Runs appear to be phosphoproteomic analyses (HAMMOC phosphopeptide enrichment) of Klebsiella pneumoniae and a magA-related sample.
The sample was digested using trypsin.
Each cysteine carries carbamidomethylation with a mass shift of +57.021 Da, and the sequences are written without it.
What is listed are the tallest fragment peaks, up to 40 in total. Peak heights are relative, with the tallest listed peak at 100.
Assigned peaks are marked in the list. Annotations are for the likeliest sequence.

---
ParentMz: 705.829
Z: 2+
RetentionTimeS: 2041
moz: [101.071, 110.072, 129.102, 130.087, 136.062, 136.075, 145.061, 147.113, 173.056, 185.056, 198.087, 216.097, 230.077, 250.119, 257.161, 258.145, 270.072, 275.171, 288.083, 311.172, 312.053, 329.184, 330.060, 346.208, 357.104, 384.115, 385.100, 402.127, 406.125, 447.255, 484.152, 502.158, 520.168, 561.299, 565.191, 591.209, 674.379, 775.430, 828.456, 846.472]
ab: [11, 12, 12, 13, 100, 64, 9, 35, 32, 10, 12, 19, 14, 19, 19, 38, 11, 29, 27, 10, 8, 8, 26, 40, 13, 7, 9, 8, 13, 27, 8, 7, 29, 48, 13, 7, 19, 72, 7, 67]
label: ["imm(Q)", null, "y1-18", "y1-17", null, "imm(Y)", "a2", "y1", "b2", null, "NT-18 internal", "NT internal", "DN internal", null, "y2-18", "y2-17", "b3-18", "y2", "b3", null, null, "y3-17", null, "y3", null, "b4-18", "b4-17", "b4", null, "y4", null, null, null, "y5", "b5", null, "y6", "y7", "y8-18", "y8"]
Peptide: DGDNYATLNTAQK
Confidence in the match: 99%
Other contenders: none in contention
Monoisotopic mass: 1409.6423 Da
Bonds covered: 11 of 12
Neutral mass: 1409.643 Da
Order not fixed by the main ion series: D1-G2